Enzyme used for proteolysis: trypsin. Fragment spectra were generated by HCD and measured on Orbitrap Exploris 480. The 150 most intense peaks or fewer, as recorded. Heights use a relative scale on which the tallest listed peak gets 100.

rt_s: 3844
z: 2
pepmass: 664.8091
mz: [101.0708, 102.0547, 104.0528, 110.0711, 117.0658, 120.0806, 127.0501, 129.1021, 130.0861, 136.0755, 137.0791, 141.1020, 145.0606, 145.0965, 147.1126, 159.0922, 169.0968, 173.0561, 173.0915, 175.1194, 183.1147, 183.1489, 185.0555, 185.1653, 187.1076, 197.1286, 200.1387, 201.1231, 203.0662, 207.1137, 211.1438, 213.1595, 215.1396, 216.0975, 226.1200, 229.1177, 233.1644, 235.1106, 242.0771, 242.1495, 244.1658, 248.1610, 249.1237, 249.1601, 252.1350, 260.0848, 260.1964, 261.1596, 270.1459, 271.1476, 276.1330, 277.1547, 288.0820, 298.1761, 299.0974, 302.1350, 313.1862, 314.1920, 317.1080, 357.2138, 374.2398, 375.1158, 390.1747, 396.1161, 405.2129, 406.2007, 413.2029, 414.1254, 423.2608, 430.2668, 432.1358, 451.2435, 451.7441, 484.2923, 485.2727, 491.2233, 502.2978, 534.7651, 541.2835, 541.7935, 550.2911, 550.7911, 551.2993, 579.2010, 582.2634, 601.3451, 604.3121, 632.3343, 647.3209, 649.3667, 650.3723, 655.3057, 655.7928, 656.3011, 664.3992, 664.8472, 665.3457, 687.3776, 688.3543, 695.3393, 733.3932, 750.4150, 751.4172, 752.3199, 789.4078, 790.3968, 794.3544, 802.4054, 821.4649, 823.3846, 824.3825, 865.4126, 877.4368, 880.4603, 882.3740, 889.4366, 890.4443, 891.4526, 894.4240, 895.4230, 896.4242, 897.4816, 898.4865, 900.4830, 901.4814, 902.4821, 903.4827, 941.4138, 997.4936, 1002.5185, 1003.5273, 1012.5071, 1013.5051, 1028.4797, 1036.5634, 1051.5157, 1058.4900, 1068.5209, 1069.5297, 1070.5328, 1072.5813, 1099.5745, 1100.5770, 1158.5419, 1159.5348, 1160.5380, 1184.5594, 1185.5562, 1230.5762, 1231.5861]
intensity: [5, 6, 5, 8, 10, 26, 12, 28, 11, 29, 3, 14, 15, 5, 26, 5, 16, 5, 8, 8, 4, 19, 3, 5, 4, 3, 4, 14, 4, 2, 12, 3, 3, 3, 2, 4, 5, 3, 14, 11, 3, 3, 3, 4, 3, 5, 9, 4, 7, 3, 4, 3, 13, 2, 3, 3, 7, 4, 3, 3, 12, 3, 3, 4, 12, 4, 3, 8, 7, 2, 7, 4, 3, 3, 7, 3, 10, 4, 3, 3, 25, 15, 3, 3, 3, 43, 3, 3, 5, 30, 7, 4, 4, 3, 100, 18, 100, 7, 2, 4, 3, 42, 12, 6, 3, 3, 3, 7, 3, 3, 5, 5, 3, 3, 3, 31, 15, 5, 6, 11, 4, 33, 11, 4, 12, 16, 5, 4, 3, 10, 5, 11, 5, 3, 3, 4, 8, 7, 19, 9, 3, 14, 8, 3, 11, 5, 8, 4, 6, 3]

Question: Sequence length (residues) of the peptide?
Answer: Residues: 12.

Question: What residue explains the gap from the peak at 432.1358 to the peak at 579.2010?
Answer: Spacing 147.0652 -> phenylalanine (F), residue mass 147.0684.

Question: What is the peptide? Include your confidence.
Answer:
- GSDGDFTFQNIK, 99%

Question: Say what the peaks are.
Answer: 101.0708 -> Q immonium | 117.0658 -> a2 | 120.0806 -> F immonium | 127.0501 -> b2-H2O | 129.1021 -> y1-H2O | 130.0861 -> y1-NH3 | 145.0606 -> b2 | 147.1126 -> y1 | 242.0771 -> b3-H2O | 260.0848 -> b3 | 260.1964 -> y2 | 288.0820 -> internal-DGD | 299.0974 -> b4-H2O | 317.1080 -> b4 | 357.2138 -> y3-NH3 | 374.2398 -> y3 | 375.1158 -> internal-SDGD | 390.1747 -> internal-FQN | 414.1254 -> b5-H2O | 432.1358 -> b5 | 485.2727 -> y4-NH3 | 491.2233 -> internal-TFQN | 502.2978 -> y4 | 579.2010 -> b6 | 632.3343 -> y5-NH3 | 649.3667 -> y5 | 650.3723 -> y5 13C | 733.3932 -> y6-NH3 | 750.4150 -> y6 | 751.4172 -> y6 13C | 880.4603 -> y7-NH3 | 897.4816 -> y7 | 898.4865 -> y7 13C | 1012.5071 -> y8 | 1013.5051 -> y8 13C | 1051.5157 -> y9-H2O | 1069.5297 -> y9 | 1070.5328 -> y9 13C | 1184.5594 -> y10 | 1185.5562 -> y10 13C

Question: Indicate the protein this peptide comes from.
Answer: DUF5017 domain-containing protein (DWZ32_12155, A0AB37MBX6, Bacteroides intestinalis), residues 356 to 367 (not unique: other genes encoding it, 1).

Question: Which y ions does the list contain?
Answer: y1, y2, y3, y4, y5, y6, y7, y8, y9 and y10.

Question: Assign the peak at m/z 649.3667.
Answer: m/z 649.3667 represents y5, namely the last 5 residues (FQNIK), charge 1+.